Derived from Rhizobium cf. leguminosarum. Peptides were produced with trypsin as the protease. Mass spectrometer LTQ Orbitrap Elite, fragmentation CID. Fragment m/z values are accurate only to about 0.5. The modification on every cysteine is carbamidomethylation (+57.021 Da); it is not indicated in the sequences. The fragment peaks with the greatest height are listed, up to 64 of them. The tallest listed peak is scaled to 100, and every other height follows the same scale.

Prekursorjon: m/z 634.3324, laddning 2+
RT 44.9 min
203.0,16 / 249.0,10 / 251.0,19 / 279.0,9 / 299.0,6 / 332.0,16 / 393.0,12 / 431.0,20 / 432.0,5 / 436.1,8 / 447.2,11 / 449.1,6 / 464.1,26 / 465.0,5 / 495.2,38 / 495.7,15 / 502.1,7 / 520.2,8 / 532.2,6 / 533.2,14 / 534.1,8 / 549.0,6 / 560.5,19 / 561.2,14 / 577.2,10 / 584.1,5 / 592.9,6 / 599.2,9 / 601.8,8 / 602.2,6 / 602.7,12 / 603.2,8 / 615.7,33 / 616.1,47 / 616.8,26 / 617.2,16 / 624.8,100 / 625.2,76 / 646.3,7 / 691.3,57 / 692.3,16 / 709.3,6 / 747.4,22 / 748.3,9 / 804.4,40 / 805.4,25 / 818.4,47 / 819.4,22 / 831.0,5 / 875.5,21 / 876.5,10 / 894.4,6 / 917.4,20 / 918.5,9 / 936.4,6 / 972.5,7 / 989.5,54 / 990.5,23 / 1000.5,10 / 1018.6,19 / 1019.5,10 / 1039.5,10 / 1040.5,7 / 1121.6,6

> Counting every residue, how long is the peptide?
Its length is 11 residues.

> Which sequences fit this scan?
FMNAIMLDGKK (99%)

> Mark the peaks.
a2: 251.0
b2: 279.0
b3: 393.0
a4: 436.1
b4-17 or y4: 447.2
b4: 464.1
b4 iso1: 465.0
y9(2+): 495.2
b5: 577.2
precursor-18(2+): 625.2
y6: 691.3
y6 iso1: 692.3
y7: 804.4
y7 iso1: 805.4
y8: 875.5
y8 iso1: 876.5
b8: 936.4
y9-17: 972.5
y9: 989.5
y9 iso1: 990.5
b10: 1121.6

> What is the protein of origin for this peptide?
Small ribosomal subunit protein uS7 (rpsG, B5ZYT1, Rhizobium leguminosarum), residues 26 to 36; it is shared, with other genes numbering 1.

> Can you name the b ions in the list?
b2, b3, b4, b5, b8 and b10.